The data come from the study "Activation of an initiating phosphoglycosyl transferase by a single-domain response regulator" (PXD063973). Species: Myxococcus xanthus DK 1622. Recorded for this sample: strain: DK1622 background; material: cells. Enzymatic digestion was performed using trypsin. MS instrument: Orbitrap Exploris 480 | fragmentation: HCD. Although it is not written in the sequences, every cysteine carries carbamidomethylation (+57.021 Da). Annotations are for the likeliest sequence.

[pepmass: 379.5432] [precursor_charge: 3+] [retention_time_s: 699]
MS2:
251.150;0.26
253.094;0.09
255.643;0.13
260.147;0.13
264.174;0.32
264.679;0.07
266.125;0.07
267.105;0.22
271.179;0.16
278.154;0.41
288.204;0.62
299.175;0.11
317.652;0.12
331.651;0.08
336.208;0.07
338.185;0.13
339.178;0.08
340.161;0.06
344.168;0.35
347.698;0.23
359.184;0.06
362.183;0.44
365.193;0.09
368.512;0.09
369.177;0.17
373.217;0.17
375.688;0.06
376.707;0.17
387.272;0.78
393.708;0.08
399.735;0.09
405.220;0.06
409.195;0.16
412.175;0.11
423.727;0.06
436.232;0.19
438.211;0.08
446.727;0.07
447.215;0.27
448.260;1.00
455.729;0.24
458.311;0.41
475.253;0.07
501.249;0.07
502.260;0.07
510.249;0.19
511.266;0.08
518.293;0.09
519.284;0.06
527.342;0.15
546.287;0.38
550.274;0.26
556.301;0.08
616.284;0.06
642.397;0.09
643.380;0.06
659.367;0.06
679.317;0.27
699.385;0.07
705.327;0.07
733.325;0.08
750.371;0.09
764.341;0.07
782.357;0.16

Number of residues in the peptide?
Residues: 11.

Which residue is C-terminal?
Arginine, R.

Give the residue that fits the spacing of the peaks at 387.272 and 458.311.
The separation is 71.039, consistent with alanine (A) at residue mass 71.037.

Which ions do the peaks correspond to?
288.204 is y2, 387.272 is y3, 458.311 is y4, 251.150 is b2, 365.193 is b4, 436.232 is b5, 550.274 is b6, 679.317 is b7, 340.161 is b7++, 271.179 is y2-NH3, 331.651 is b7-NH3++, 733.325 is b8-NH3

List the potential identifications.
#1 LHGGANEAVLR | very strong, 99%

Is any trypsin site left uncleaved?
No.

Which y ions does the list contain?
y2, y3 and y4.